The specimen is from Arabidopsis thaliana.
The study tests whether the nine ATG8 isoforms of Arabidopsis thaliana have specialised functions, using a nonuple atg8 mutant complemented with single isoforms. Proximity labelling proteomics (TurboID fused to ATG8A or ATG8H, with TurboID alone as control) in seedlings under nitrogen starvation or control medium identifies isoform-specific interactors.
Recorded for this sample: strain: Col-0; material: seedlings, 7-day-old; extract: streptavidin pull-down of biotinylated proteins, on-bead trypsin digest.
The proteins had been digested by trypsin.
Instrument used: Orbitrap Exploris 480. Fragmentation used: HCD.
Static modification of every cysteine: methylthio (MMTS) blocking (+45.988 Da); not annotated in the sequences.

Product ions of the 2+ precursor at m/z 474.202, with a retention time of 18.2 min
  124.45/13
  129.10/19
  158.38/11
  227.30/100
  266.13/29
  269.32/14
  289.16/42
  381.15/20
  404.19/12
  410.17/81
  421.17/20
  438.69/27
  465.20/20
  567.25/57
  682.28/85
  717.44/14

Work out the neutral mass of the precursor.
A neutral mass of 946.389 Da follows from (m/z − 1.00728) × 2.

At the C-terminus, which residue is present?
Arginine, i.e. R.

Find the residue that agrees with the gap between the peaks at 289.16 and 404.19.
Here the gap is 115.03, a match for aspartate (D) with its residue mass of 115.03.

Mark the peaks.
289.16,y3 +GGR
404.19,y4 +D
567.25,y5 +Y
682.28,y6 +D
410.17,y7(2+) +H
438.69,y8(2+) +G
266.13,b3 +AGH
381.15,b4 +D
465.20,parent-H2O(2+)

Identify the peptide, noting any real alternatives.
AGHDYDGGR [very high]

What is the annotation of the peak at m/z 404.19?
Assignment for m/z 404.19: y4, i.e. the last 4 residues (DGGR), charge 1+.

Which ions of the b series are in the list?
b3 and b4.

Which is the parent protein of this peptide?
Protein disulfide-isomerase like 2-1 (PDIL2-1, O22263), residues 228 to 236 (shared; other genes: 3).

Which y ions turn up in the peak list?
y3, y4, y5, y6, y7 and y8.